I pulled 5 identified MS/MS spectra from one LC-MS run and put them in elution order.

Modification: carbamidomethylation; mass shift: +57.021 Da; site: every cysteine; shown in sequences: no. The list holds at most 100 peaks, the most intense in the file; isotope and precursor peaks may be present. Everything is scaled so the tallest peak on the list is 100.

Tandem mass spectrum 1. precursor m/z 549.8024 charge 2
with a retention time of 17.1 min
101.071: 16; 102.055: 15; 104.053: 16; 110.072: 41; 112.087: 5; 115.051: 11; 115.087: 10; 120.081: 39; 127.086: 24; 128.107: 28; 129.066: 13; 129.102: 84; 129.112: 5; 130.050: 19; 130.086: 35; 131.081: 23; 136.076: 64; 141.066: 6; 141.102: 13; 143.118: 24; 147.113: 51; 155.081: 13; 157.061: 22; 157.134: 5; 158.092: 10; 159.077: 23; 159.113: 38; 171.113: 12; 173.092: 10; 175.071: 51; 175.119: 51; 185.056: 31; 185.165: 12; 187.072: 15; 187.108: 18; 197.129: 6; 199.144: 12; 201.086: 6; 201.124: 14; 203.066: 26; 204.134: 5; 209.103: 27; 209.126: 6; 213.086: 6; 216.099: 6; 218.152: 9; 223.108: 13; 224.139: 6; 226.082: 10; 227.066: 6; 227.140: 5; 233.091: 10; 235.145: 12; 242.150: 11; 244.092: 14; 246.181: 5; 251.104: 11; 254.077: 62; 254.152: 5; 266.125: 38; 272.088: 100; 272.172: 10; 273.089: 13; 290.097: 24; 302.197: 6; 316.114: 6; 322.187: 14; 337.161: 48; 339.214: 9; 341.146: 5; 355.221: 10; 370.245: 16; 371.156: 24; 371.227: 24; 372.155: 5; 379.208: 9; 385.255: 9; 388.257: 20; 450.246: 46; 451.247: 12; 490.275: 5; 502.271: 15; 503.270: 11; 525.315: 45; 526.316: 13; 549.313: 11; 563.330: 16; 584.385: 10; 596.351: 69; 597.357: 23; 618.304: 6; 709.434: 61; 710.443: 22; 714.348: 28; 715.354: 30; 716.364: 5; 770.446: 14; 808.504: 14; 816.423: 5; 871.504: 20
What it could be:
1. DSSVIAHQIK selected as M+1, almost certain, 99%
Molecular formula: C47H80N14O16
Calculated monoisotopic mass: 1096.5877 Da
Share of listed intensity explained: 47%
Neutral mass: 1097.590 Da (M+1 peak)
Peak assignments: imm. Q (101.071) | imm. H (110.072) | y1-H2O+ (129.102) | y1-NH3+ (130.086) | y1+ (147.113) | a2+ (175.071) | b2-H2O+ (185.056) | b2+ (203.066) | b3-H2O+ (272.088) | b3-H2O+ 13C (273.089) | b3+ (290.097) | int(IAH) (322.187) | int(AHQ) (337.161) | y6++ (355.221) | y3-H2O+ (370.245) | b4-H2O+ (371.156) | y3-NH3+ (371.227) | int(HQI) (379.208) | y3+ (388.257) | int(IAHQ) (450.246) | int(IAHQ) 13C (451.247) | y4+ (525.315) | y4+ 13C (526.316) | y5+ (596.351) | y5+ 13C (597.357) | y6+ (709.434) | y6+ 13C (710.443) | y7+ (808.504)

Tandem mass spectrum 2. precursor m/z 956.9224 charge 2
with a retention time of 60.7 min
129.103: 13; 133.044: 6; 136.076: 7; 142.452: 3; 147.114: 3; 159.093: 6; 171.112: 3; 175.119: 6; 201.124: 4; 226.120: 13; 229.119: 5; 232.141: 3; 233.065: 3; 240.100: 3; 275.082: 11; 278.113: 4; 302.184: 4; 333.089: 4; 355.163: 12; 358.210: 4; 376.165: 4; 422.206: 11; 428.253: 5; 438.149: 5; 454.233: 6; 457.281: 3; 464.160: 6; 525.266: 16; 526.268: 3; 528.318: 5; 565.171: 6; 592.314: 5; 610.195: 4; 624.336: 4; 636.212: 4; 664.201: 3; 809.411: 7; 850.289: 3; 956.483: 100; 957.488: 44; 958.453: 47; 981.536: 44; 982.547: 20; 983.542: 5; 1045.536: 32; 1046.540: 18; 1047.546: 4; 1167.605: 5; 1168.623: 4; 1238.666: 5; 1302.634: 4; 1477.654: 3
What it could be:
1. GDCNYAWPGAEVAVM[+15.9949]GAK selected as M+1, highly likely, 90%
Molecular formula: C82H122N22O27S2
Calculated monoisotopic mass: 1910.8291 Da
Share of listed intensity explained: 48%
Neutral mass: 1911.830 Da (M+1 peak)
Peak assignments: y1-H2O+ (129.103) | imm. C(cam) (133.044) | imm. Y (136.076) | y1+ (147.114) | imm. W (159.093) | y2-NH3+ (201.124) | int(PGA) (226.120) | b3+ (333.089) | int(PGAE) (355.163) | y4-CH4SO+ (358.210) | y4+ (422.206) | int(CNY) (438.149) | int(PGAEV) (454.233) | y5-CH4SO+ (457.281) | int(PGAEVA) (525.266) | int(PGAEVA) 13C (526.268) | y6-CH4SO+ (528.318) | y6+ (592.314) | b5+ (610.195) | b6-NH3+ (664.201) | b7-NH3+ (850.289) | y11-CH4SO+ (981.536) | y11-CH4SO+ 13C (982.547) | y11-CH4SO+ 13C2 (983.542) | y11+ (1045.536) | y11+ 13C (1046.540) | y11+ 13C2 (1047.546) | y13+ (1302.634)

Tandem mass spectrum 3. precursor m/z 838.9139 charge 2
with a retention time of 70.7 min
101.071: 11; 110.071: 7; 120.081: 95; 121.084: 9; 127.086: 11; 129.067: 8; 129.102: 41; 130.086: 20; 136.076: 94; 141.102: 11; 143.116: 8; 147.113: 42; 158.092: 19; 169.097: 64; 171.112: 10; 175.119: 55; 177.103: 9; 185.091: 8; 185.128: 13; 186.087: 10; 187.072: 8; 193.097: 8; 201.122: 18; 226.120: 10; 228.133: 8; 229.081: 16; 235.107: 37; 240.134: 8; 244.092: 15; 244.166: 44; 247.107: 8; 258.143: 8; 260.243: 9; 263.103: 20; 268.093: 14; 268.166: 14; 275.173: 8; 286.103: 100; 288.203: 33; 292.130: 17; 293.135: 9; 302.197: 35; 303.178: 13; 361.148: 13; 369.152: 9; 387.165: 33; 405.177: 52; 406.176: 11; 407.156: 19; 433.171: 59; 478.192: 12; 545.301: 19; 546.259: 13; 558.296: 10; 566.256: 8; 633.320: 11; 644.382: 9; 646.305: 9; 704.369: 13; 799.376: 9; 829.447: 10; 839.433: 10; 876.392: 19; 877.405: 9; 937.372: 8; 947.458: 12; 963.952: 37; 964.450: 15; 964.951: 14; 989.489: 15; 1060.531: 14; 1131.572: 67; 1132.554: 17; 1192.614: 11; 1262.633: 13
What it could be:
1. [+42.0106]-ADGFIAALDQSGGSTPK, highly likely, 85%
Molecular formula: C72H113N19O27
Calculated monoisotopic mass: 1675.8053 Da
Share of listed intensity explained: 40%
Neutral mass: 1675.813 Da
Peak assignments: imm. Q (101.071) | imm. F (120.081) | imm. F 13C (121.084) | y1-H2O+ (129.102) | y1-NH3+ (130.086) | y1+ (147.113) | b2+ (229.081) | y2+ (244.166) | b3-H2O+ (268.093) | b3+ (286.103) | a4+ (405.177) | a4+ 13C (406.176) | b4+ (433.171) | b5+ (546.259) | y7+ (633.320) | y10+ (989.489) | y11+ (1060.531) | y12+ (1131.572)

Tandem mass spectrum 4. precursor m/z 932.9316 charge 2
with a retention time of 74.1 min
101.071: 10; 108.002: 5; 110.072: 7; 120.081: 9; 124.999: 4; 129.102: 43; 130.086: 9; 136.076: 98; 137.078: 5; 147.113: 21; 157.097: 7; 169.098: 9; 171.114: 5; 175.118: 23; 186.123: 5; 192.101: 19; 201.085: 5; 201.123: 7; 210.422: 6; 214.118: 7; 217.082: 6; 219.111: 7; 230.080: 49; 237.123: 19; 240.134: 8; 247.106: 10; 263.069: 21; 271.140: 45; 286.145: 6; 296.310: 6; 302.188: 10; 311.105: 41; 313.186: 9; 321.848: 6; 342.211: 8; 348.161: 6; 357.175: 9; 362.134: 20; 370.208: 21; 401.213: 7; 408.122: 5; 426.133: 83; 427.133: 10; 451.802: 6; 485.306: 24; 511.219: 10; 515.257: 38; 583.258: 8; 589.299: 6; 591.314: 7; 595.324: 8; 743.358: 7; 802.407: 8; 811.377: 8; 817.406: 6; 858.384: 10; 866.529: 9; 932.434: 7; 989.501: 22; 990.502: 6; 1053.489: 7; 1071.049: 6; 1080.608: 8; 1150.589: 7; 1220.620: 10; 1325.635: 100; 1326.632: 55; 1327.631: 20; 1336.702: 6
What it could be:
1. YM[+15.9949]DIPAALDDLDNPER selected as M+1, almost certain, 99%
Molecular formula: C79H122N20O30S
Calculated monoisotopic mass: 1862.8356 Da
Share of listed intensity explained: 51%
Neutral mass: 1863.849 Da (M+1 peak)
Peak assignments: imm. Y (136.076) | imm. Y 13C (137.078) | int(PA) (169.098) | y1+ (175.118) | int(PAA) (240.134) | b2-CH4SO+ (247.106) | int(M[+15.9949]D) (263.069) | y2-H2O+ (286.145) | b2+ (311.105) | b3-CH4SO+ (362.134) | y3+ (401.213) | b3-H2O+ (408.122) | b3+ (426.133) | b3+ 13C (427.133) | y4+ (515.257) | y6+ (743.358) | y7+ (858.384) | y12+ (1325.635) | y12+ 13C (1326.632) | y12+ 13C2 (1327.631)

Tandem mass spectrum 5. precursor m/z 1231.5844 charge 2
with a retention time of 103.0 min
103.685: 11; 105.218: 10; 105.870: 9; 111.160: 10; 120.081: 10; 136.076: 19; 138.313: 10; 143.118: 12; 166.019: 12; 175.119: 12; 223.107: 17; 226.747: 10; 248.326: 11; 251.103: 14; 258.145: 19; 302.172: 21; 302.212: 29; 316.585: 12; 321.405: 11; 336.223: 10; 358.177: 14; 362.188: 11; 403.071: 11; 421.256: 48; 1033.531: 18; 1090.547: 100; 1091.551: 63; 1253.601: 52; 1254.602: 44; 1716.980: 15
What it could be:
1. GISYVDTDENLYGPEGLTDVFR selected as M+2, highly likely, 90%
Molecular formula: C109H162N26O39
Calculated monoisotopic mass: 2459.1492 Da
Share of listed intensity explained: 52%
Neutral mass: 2461.154 Da (M+2 peak)
Peak assignments: imm. F (120.081) | imm. Y (136.076) | a2+ (143.118) | y1+ (175.119) | int(SY-CO) (223.107) | int(SY) (251.103) | b3+ (258.145) | y3+ (421.256) | y9+ (1033.531) | y10+ (1090.547) | y10+ 13C (1091.551)

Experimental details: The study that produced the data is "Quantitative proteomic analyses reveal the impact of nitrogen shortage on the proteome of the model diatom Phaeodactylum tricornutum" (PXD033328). Sample: Phaeodactylum tricornutum. Recorded for this sample: strain: Pt1 CCMP2561; material: cells; time: 7 days. The peptides result from digestion with trypsin. MS/MS on Q Exactive HF, fragmentation by HCD.